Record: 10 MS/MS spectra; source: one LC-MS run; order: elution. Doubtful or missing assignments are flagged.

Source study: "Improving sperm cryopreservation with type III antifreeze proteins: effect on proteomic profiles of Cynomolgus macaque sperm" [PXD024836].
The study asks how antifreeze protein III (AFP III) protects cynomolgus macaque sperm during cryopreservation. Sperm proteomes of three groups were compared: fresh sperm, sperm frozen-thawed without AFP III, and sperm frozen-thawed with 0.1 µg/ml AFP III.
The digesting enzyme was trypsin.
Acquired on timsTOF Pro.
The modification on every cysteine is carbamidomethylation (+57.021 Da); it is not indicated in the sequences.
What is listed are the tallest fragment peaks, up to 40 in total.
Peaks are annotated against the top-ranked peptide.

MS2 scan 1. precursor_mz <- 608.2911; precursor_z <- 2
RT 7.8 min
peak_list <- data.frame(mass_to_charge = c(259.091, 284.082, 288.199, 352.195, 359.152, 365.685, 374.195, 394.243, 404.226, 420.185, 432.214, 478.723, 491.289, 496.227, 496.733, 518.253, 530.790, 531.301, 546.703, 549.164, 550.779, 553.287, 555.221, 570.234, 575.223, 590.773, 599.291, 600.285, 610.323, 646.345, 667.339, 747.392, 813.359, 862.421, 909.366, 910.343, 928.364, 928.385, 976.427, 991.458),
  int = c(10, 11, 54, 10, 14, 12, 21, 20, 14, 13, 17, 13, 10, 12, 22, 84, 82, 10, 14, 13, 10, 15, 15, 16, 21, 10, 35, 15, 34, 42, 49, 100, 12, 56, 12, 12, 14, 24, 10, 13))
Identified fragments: 747.392 is y6; 518.253 is y4; 862.421 is y7; 288.199 is y2; 646.345 is y5; 599.291 is precursor-H2O++; 928.385 is b8; 374.195 is y6++; 570.234 is b5; 359.152 is KDD internal; 991.458 is y8; 365.685 is y6-NH3++; 496.227 is y8++; 813.359 is b7
Rank 1: (pyro)-ELEDTKDDLR
Confidence in the match: 65%
Neutral mass: 1214.568 Da

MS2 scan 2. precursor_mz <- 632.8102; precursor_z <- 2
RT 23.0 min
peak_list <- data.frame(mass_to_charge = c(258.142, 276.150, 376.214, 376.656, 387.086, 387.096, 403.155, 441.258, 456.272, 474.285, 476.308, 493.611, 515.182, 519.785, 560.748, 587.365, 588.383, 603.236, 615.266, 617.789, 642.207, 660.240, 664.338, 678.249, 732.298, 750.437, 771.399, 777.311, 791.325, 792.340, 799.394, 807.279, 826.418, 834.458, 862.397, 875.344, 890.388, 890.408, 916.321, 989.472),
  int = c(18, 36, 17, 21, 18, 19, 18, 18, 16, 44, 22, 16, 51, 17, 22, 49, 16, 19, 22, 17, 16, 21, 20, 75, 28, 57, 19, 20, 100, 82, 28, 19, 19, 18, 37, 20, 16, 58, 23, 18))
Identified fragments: 791.325 is b6; 678.249 is b5; 890.408 is b7; 750.437 is y6; 515.182 is b4; 587.365 is y5; 474.285 is y4; 276.150 is y2; 660.240 is b5-H2O; 387.096 is b3; 989.472 is b8; 258.142 is y2-H2O; 519.785 is y8++; 456.272 is y4-H2O
Rank 1: (pyro)-EDCKYIVVEK
Confidence in the match: 75%
Neutral mass: 1263.606 Da

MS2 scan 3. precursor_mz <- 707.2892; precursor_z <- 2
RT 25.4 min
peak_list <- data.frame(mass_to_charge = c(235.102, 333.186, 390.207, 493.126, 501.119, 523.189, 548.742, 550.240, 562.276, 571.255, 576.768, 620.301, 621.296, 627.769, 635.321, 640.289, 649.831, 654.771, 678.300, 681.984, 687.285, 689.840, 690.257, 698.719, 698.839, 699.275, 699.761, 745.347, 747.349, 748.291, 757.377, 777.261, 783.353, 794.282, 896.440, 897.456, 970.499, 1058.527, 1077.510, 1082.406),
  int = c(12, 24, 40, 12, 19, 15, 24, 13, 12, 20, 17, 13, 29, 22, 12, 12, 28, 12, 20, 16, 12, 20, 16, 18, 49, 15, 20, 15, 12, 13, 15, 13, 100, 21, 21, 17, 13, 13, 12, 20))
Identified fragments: 783.353 is y6; 390.207 is y3; 333.186 is y2; 794.282 is b6; 896.440 is y7; 501.119 is b4-NH3; 777.261 is b6-NH3
Rank 1: CNT(-h2o)CIYTEGWK
Confidence in the match: 90%
PTMs: dehydration on T3
Error: -15.2 ppm
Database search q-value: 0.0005
Neutral mass: 1412.564 Da

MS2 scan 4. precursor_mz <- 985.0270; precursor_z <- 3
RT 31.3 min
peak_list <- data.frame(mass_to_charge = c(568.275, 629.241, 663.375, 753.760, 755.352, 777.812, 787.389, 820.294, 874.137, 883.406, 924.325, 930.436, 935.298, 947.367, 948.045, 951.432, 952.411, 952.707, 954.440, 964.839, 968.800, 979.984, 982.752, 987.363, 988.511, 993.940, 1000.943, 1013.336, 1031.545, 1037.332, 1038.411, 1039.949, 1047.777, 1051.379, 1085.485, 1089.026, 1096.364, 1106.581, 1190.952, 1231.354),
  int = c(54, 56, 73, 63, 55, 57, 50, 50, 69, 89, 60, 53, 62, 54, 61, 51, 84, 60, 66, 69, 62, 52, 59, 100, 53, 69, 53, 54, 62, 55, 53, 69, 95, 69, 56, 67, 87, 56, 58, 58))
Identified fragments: 883.406 is y7; 954.440 is y8; 1085.485 is y9; 755.352 is y6
Rank 1: GKDTCEEDCPGS(ph)TMGYMAQSTQYEK
Confidence in the match: 15%
Next best: GKDTCEEDCPGSTMGY(ph)MAQSTQYEK (10%); GKDT(ph)CEEDCPGSTMGYMAQSTQYEK (10%); GKDTCEEDCPGST(ph)MGYMAQSTQYEK (10%)
Localization is not certain.
Neutral mass: 2952.059 Da

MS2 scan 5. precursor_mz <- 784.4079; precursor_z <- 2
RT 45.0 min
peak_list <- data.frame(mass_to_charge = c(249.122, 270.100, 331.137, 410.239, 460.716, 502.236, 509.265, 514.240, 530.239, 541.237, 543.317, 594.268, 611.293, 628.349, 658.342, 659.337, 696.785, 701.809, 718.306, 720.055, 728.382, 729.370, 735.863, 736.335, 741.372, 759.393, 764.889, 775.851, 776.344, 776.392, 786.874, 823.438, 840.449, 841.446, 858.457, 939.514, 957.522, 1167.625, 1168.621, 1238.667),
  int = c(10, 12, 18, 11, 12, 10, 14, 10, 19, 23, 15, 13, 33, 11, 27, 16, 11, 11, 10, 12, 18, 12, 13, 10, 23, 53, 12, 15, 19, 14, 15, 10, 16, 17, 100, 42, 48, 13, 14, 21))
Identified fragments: nothing assigned
Rank 1: unidentified
Neutral mass: 1566.801 Da

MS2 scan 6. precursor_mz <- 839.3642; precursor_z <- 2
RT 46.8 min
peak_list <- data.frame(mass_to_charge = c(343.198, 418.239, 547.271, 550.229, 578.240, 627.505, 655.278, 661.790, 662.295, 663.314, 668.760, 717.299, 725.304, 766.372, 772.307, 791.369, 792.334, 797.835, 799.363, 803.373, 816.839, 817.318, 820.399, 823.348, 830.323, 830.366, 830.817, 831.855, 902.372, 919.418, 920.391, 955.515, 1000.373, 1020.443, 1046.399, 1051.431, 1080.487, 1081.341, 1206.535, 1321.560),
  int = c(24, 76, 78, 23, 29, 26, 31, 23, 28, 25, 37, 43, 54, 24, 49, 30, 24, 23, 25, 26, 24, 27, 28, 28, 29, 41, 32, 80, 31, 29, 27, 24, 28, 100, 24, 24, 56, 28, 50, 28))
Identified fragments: 1020.443 is y8; 418.239 is y3; 725.304 is y11++; 1206.535 is y9; 830.366 is precursor-H2O++; 902.372 is y7-NH3; 791.369 is y6; 919.418 is y7; 1321.560 is y10
Rank 1: DLQDWTQEDERDK
Confidence in the match: 99%
PTMs: none
Error: -8.3 ppm
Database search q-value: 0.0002
Neutral mass: 1676.714 Da

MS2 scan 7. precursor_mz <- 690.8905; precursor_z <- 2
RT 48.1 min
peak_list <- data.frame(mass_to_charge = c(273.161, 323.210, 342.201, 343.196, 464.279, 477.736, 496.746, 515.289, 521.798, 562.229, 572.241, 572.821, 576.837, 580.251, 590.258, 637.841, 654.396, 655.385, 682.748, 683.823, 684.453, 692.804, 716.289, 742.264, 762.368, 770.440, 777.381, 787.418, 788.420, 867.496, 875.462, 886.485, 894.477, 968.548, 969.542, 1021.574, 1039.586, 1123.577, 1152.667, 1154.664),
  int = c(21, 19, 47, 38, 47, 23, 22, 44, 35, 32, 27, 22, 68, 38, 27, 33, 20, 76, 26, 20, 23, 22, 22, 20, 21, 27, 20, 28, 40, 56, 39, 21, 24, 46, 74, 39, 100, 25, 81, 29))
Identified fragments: 1039.586 is y10; 1152.667 is y11; 576.837 is y11++; 867.496 is y8; 342.201 is b3; 968.548 is y9; 1021.574 is y10-H2O; 654.396 is y6
Rank 1: DILATVNHGSIIK
Confidence in the match: 90%
PTMs: none
Error: -7.8 ppm
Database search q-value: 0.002
Neutral mass: 1379.766 Da

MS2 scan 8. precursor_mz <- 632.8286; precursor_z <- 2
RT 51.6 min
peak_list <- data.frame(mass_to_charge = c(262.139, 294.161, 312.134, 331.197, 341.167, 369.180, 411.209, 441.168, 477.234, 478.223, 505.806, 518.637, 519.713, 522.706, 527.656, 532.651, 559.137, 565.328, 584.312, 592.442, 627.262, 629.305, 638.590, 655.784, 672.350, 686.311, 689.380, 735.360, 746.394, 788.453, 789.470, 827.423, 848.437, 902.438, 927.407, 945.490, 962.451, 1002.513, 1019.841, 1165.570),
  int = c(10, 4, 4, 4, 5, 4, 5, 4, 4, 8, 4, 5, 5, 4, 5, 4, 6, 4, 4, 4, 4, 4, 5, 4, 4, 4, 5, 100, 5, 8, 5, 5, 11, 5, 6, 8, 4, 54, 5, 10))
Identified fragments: 735.360 is y6; 1002.513 is y9; 848.437 is y7; 1165.570 is y10; 262.139 is y2; 945.490 is y8
Rank 1: VYGPLPQTFDK
Confidence in the match: 99%
PTMs: none
Error: -5.8 ppm
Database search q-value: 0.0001
Neutral mass: 1263.643 Da

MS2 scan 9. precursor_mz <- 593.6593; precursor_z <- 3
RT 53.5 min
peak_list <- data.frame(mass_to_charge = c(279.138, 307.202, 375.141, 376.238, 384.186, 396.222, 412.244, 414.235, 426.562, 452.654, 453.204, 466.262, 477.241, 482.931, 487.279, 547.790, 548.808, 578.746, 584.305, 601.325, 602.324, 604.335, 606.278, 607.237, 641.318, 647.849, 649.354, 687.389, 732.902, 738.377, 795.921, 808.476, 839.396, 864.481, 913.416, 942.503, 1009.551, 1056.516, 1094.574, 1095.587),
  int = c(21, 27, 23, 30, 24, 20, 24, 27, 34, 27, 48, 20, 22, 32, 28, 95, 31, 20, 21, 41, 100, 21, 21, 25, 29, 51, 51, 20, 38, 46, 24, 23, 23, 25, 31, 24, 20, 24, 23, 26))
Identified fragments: 547.790 is y10++; 647.849 is y12++; 738.377 is y6; 601.325 is y5; 732.902 is y14++; 942.503 is b11; 795.921 is y16-H2O++; 1094.574 is y10; 477.241 is HPEL internal; 584.305 is y5-NH3; 604.335 is y11++
Rank 1: GLGSGLSLSGIVHPELSR
Confidence in the match: 45%
Next best: GLGSGLSLSGLVHPELSR (45%)
Mass alone cannot separate the I and L versions.
Neutral mass: 1777.956 Da

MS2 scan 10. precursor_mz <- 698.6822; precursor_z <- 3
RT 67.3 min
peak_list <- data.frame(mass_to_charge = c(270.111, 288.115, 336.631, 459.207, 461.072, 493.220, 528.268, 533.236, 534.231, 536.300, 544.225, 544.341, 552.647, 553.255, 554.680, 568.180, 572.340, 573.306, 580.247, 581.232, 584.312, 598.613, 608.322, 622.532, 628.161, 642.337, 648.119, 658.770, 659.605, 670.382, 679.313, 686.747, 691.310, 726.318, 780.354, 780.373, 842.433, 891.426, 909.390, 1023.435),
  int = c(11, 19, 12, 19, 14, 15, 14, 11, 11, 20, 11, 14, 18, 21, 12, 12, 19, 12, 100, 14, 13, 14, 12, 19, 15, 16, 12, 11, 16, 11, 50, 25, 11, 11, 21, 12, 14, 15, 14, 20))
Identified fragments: 580.247 is y5; 679.313 is y6; 553.255 is y10-NH3++; 536.300 is b10++; 1023.435 is y9; 288.115 is ASE internal; 572.340 is b5; 493.220 is y4; 909.390 is y8; 842.433 is b8-NH3; 544.341 is a5; 584.312 is b11-H2O++; 780.373 is y7
Rank 1: SLSK(carb)IASELVNETVSACSR
Confidence in the match: 30%
Next best: (carb)-SLSKIASELVNETVSACSR (10%)
Localization is not certain.
Neutral mass: 2093.025 Da